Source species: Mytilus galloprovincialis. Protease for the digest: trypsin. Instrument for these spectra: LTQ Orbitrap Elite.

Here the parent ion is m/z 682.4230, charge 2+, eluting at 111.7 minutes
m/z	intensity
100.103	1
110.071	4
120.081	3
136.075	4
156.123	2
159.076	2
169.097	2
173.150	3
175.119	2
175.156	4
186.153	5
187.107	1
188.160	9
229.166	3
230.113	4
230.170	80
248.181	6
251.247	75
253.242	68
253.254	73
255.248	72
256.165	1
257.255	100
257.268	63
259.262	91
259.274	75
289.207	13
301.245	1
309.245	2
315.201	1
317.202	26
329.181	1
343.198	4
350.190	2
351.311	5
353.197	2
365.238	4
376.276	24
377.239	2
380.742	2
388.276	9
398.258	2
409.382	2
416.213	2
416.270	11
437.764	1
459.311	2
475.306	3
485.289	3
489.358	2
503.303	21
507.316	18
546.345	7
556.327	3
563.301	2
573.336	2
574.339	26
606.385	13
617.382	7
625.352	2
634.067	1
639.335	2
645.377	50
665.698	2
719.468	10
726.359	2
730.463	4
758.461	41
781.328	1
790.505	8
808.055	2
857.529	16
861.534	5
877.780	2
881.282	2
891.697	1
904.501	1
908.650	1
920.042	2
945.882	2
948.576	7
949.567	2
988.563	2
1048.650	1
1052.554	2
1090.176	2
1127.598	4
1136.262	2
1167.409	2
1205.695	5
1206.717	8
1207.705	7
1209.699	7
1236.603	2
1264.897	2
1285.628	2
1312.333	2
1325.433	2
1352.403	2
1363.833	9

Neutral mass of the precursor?
The expression (m/z − 1.00728) × 2 evaluates to 1362.831 Da.

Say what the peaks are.
internal SAA: 230.113
cleaved tag: 230.170
internal AAL: 256.165
a1+: 289.207
b1+: 317.202
internal VSAA: 329.181
internal SAAL: 343.198
y1+: 376.276
a2+: 388.276
b2-H2O+: 398.258
b2+: 416.270
a3+: 475.306
b3-H2O+: 485.289
b3+: 503.303
y2+: 507.316
a4+: 546.345
b4-H2O+: 556.327
b4+: 574.339
y3+: 606.385
a5+: 617.382
b5+: 645.377
y4+: 719.468
a6+: 730.463
b6+: 758.461
y5+: 790.505
b7+: 857.529
y7+: 948.576
b8+: 988.563
parent+: 1363.833

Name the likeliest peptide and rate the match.
[+229.1629]-SVSAALVMK[+229.1629] (99%)

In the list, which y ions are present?
y1, y2, y3, y4, y5 and y7.

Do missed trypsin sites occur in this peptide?
Count: 0.

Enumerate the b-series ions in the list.
b1, b2, b3, b4, b5, b6, b7 and b8.